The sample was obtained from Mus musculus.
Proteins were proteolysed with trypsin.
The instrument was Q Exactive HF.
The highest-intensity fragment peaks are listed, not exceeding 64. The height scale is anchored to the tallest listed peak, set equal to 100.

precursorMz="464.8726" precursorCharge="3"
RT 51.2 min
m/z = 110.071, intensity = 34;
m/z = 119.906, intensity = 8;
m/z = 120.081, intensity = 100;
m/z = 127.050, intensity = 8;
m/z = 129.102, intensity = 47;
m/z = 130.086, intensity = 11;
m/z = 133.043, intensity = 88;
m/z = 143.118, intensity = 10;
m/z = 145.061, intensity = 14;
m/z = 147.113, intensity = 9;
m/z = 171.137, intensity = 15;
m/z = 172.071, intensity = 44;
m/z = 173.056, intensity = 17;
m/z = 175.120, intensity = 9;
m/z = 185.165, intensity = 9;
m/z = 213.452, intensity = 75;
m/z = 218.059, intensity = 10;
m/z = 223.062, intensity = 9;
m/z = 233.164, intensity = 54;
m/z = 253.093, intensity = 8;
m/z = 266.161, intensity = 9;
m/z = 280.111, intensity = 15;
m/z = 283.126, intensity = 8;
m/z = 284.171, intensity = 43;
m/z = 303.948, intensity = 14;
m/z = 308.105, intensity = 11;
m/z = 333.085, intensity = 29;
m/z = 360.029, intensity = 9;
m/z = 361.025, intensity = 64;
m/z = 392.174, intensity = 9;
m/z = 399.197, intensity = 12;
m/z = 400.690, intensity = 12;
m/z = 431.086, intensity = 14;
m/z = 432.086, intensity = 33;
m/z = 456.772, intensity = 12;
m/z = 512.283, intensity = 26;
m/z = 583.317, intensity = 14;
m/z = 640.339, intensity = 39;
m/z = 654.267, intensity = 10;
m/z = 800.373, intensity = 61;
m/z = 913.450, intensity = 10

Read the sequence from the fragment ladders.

With m/z 464.8726 and charge 3+, the precursor has a neutral mass of 1391.596 Da.

Reading from the C-terminal end, the y series starts at water plus a proton (19.018):
y1 147.113: +128.095 = K
y2 284.171: +137.058 = H
y3 399.197: +115.026 = D
y4 512.283: +113.086 = L/I
y5 583.317: +71.034 = A
y6 640.339: +57.022 = G
y7 800.373: +160.034 = C(+57.02)
y8 913.450: +113.077 = L/I
Difference between MH+ and the last y ion: 479.15 = residues not identified by this step

With a proton (1.007) as the starting point, the b ladder from the N-terminus reads:
b2 173.056: +172.049 = a mass that would fit D + G
b3 333.085: +160.029 = C(+57.02)

From b 333.085, y 913.450 and the neutral mass: 147.08 = F

What the steps support is [gap 172.049]C(cam)FLC(cam)GALDHK; they leave the rest open. Each L may be isoleucine.

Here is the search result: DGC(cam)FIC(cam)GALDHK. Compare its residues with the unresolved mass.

- DG: calculated 172.048, observed 172.049
Calculated mass 1391.596 Da; observed 1391.596 Da.

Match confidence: 0.99
Assignments: 147.113 -> y1, 284.171 -> y2, 399.197 -> y3, 512.283 -> y4, 583.317 -> y5, 640.339 -> y6, 800.373 -> y7, 400.690 -> y7^2+, 913.450 -> y8, 173.056 -> b2, 333.085 -> b3, 129.102 -> y1-18, 130.086 -> y1-17, 266.161 -> y2-18, 392.174 -> y7-17^2+, 145.061 -> a2, 218.059 -> GC(cam) internal, 253.093 -> DH internal, 280.111 -> C(cam)F-28 internal, 308.105 -> C(cam)F internal, 110.071 -> imm. H, 120.081 -> imm. F, 133.043 -> imm. C(cam)